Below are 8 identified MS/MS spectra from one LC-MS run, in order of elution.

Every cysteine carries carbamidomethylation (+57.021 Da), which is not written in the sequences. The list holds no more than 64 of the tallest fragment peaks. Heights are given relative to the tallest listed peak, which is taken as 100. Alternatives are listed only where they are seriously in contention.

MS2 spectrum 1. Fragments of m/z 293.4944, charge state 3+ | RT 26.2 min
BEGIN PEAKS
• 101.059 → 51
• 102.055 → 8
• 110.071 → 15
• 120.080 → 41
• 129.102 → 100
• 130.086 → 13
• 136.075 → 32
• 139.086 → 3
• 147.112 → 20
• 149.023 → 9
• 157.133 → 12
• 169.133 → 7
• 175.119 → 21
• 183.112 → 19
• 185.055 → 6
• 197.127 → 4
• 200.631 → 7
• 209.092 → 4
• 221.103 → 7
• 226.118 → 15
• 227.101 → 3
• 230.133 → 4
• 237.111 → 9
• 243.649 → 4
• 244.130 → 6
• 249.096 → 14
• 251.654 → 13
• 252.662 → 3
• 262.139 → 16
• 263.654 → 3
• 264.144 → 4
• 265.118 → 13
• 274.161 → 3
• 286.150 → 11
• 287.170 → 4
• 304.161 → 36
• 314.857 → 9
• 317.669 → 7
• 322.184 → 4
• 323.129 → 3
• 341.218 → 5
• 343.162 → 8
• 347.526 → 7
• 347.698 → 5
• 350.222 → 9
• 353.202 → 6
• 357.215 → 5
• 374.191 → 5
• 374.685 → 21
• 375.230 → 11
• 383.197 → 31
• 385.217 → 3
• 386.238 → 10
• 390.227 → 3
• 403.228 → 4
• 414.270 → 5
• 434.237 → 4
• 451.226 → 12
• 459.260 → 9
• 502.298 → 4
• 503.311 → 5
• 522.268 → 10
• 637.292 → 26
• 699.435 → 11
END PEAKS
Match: IKDAFER, probability 0.99
Modifications: none | Elemental formula: C39H63N11O12 | Matched intensity: 31%
What each peak is:
175.119 → y1
304.161 → y2
451.226 → y3
226.118 → y3(2+)
522.268 → y4
637.292 → y5
383.197 → y6(2+)
357.215 → b3
286.150 → y2-H2O
374.191 → y6-H2O(2+)
374.685 → y6-NH3(2+)
102.055 → imm E
120.080 → imm F

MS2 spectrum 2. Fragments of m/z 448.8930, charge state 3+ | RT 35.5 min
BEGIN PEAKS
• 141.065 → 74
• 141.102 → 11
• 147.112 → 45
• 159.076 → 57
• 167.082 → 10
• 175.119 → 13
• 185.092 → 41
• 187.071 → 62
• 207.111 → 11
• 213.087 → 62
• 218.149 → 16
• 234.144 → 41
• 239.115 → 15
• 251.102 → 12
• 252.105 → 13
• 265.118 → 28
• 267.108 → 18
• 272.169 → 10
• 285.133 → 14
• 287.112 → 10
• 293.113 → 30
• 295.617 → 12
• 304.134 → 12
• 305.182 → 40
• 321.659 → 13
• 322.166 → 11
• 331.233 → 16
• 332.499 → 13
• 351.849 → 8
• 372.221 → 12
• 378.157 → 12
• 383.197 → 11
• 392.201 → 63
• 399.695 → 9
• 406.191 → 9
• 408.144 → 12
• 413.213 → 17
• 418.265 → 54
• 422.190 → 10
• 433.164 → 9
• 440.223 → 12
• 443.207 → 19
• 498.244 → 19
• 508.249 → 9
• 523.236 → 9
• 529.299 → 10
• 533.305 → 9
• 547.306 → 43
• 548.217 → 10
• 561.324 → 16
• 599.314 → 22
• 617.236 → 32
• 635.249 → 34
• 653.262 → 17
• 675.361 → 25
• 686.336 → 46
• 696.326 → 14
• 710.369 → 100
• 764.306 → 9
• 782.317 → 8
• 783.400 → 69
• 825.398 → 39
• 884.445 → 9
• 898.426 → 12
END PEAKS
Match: FHHTFNTEIAK, probability 0.90
Modifications: none | Elemental formula: C62H89N17O17 | Matched intensity: 13%
What each peak is:
147.112 → y1
218.149 → y2
331.233 → y3
561.324 → y5
675.361 → y6
599.314 → y10(2+)
285.133 → b2
422.190 → b3
523.236 → b4
443.207 → b7(2+)
Likely also present: ADYEIASK (2+), giving b2 187.071, y2 234.144, y3 305.182, y4 418.265, y5 547.306, y6 710.369, y7 825.398

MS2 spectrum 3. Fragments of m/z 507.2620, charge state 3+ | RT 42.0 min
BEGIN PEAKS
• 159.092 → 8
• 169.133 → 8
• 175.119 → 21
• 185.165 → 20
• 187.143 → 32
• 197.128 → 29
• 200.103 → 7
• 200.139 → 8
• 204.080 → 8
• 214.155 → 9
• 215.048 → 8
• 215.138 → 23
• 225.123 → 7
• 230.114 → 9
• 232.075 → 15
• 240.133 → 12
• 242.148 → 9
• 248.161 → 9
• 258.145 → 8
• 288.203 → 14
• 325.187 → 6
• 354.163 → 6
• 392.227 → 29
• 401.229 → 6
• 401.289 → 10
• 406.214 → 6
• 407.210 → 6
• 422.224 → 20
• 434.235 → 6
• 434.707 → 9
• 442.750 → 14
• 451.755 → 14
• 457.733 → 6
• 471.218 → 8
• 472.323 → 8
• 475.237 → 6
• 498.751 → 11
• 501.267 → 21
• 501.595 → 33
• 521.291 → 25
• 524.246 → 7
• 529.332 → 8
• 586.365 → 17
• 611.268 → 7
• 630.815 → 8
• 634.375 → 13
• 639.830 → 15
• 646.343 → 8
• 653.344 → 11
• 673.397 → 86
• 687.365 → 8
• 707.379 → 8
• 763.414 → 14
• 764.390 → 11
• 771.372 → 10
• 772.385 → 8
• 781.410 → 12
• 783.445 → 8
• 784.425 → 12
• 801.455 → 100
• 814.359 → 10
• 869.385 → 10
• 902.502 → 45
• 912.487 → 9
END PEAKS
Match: QLEEEKEIVSSTK, probability 0.99
Modifications: none | Elemental formula: C64H110N16O26 | Matched intensity: 24%
What each peak is:
248.161 → y2
422.224 → y4
521.291 → y5
634.375 → y6
763.414 → y7
639.830 → y11(2+)
242.148 → b2
159.092 → y3-H2O(2+)
630.815 → y11-H2O(2+)
687.365 → y12-H2O(2+)
225.123 → b2-NH3
354.163 → b3-NH3
611.268 → b5-H2O
869.385 → b7-NH3
434.707 → b7-H2O(2+)
214.155 → a2
501.267 → precursor-H2O(3+)
501.595 → precursor-NH3(3+)

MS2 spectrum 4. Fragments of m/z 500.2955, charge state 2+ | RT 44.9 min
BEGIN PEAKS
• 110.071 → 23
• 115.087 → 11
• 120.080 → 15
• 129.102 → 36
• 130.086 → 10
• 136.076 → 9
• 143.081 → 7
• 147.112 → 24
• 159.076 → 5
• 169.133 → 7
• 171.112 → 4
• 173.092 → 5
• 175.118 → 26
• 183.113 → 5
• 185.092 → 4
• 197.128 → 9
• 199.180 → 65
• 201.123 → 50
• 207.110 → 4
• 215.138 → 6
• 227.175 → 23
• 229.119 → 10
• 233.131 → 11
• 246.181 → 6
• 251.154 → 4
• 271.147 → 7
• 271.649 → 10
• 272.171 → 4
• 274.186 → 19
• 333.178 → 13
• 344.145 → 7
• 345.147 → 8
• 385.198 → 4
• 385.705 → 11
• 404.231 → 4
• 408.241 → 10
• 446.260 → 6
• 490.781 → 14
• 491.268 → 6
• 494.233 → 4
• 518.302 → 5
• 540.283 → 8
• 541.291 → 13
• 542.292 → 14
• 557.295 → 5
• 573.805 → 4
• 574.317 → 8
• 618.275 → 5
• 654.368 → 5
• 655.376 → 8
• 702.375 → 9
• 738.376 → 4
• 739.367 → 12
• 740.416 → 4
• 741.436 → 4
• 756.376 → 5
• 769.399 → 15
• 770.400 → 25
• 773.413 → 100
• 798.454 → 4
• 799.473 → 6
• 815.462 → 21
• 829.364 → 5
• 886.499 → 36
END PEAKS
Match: ILAQQLGEK, probability 0.99
Modifications: none | Elemental formula: C44H78N12O14 | Matched intensity: 40%
What each peak is:
147.112 → y1
333.178 → y3
446.260 → y4
574.317 → y5
702.375 → y6
773.413 → y7
886.499 → y8
227.175 → b2
129.102 → y1-H2O
130.086 → y1-NH3
557.295 → y5-NH3
199.180 → a2

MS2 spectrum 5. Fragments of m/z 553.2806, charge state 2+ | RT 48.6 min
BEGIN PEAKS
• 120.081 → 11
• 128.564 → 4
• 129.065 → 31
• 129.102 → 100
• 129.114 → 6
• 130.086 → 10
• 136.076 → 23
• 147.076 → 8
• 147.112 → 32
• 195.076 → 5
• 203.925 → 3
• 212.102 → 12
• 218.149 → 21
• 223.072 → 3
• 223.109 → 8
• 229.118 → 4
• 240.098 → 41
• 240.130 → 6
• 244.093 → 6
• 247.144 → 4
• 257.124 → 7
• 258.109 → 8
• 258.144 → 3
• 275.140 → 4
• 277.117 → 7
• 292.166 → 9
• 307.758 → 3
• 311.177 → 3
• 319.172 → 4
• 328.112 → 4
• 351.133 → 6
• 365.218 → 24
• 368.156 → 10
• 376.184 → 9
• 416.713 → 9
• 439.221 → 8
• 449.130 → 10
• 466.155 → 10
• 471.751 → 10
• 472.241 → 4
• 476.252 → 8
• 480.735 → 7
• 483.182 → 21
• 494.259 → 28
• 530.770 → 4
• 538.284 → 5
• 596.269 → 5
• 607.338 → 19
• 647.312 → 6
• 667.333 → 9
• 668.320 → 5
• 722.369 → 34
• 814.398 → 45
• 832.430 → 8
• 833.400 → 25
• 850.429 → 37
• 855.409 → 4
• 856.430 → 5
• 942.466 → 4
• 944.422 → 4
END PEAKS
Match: YKFEVYEK, probability 0.99
Modifications: none | Elemental formula: C54H76N10O15 | Matched intensity: 36%
What each peak is:
147.112 → y1
439.221 → y3
538.284 → y4
814.398 → y6
471.751 → y7(2+)
292.166 → b2
667.333 → b5
129.102 → y1-H2O
130.086 → y1-NH3
258.144 → y2-H2O
275.140 → b2-NH3
376.184 → internal-FEV
120.081 → imm F
136.076 → imm Y
Likely also present: EQQDLEFAK (2+), giving y2 218.149, b2 258.109, y3 365.218, y4 494.259, y6 722.369, y7 850.429

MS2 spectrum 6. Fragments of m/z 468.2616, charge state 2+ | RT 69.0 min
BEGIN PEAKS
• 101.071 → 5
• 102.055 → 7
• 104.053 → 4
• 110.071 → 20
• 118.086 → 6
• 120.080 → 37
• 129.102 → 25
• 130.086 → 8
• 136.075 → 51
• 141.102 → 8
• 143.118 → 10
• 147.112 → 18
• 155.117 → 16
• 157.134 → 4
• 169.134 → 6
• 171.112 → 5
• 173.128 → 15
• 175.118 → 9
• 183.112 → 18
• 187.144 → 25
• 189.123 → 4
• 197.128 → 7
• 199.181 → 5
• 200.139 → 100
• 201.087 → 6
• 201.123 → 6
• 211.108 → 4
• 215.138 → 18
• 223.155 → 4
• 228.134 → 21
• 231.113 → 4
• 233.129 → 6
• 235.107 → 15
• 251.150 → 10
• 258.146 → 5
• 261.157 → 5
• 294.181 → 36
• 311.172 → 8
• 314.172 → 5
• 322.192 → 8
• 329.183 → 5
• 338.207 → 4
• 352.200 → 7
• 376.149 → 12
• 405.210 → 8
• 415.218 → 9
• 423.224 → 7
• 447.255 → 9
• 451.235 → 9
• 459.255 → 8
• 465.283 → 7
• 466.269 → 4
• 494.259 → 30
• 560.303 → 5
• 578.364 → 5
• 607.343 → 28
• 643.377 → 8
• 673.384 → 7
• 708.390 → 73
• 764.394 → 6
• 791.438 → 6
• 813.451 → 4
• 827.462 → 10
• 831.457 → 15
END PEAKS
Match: NLTIAEFK, probability 0.99
Modifications: none | Elemental formula: C43H70N10O13 | Matched intensity: 57%
What each peak is:
147.112 → y1
294.181 → y2
423.224 → y3
494.259 → y4
607.343 → y5
708.390 → y6
228.134 → b2
329.183 → b3
129.102 → y1-H2O
130.086 → y1-NH3
405.210 → y3-H2O
211.108 → b2-NH3
311.172 → b3-H2O
200.139 → a2
459.255 → precursor-H2O(2+)
187.144 → internal-LT-CO
197.128 → internal-LT-H2O
201.087 → internal-AE
215.138 → internal-LT
314.172 → internal-IAE
415.218 → internal-TIAE
102.055 → imm E
120.080 → imm F

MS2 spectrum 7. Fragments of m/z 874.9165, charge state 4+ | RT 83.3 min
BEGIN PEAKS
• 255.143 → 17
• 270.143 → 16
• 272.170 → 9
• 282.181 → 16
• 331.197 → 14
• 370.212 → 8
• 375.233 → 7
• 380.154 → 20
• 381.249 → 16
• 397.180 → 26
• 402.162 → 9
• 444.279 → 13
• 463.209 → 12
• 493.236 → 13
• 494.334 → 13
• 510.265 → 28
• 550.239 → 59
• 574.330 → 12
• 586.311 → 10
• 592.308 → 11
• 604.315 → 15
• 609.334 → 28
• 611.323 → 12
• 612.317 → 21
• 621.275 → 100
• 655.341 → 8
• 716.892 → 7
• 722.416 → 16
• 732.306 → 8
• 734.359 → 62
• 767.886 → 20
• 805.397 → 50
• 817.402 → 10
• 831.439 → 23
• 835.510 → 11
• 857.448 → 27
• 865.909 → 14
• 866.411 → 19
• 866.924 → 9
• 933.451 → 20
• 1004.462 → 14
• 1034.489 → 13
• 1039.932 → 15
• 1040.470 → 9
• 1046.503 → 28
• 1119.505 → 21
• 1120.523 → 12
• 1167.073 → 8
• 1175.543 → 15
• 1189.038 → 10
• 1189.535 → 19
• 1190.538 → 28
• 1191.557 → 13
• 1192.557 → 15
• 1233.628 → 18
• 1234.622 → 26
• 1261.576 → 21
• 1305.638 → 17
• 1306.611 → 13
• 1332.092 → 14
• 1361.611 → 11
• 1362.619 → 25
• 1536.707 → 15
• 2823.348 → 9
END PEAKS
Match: NNPAIVIIGNNGQINYDHQNDGTTQALASCQR, probability 0.90
Modifications: only the fixed ones | Elemental formula: C144H230N48O52S | Matched intensity: 49%
What each peak is:
463.209 → y3
550.239 → y4
621.275 → y5
734.359 → y6
805.397 → y7
933.451 → y8
1034.489 → y9
1192.557 → y11
1039.932 → y18(2+)
1189.038 → y21(2+)
397.180 → b4
510.265 → b5
609.334 → b6
722.416 → b7
835.510 → b8
1175.543 → y11-NH3
380.154 → b4-NH3
493.236 → b5-NH3
592.308 → b6-NH3
282.181 → internal-PAI
381.249 → internal-PAIV
494.334 → internal-PAIVI
1189.535 → y21(2+) M+1

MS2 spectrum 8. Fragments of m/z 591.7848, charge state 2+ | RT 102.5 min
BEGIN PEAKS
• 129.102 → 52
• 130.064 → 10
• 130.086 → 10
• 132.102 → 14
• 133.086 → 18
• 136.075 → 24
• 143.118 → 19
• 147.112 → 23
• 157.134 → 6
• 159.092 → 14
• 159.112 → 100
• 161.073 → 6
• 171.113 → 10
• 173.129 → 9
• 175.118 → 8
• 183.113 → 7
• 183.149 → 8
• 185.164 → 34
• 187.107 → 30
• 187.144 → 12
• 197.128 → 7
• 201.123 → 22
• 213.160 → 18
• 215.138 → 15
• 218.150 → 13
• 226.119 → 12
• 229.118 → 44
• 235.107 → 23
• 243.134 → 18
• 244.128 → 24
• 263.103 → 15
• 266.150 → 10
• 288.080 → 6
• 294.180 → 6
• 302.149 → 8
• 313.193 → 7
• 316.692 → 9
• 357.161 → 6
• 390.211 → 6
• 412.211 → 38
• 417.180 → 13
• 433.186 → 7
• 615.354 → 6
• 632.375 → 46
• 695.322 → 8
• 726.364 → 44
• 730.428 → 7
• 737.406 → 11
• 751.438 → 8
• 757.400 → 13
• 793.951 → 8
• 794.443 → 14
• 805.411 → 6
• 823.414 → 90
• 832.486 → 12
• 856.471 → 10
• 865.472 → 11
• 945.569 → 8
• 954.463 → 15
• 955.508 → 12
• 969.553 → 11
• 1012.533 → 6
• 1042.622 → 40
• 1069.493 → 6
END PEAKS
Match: LDMPPGFMFK, probability 0.99
Modifications: none | Elemental formula: C56H83N11O13S2 | Matched intensity: 32%
What each peak is:
147.112 → y1
294.180 → y2
726.364 → y6
823.414 → y7
412.211 → y7(2+)
954.463 → y8
1069.493 → y9
229.118 → b2
129.102 → y1-H2O
130.086 → y1-NH3
201.123 → a2
302.149 → internal-PGF

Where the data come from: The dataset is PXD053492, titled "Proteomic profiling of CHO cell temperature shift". The sample was sourced from Cricetulus griseus. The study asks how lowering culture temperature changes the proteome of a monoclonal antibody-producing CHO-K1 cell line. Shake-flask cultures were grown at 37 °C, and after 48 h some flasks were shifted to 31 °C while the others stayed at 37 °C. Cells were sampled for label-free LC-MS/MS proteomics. Sample details: strain: CHO-K1 (monoclonal antibody producing); material: cells; medium: SFM-II; treatment: temperature shift to 31 °C. Digest: trypsin. For these measurements the instrument was Orbitrap Eclipse and fragmentation was done by HCD.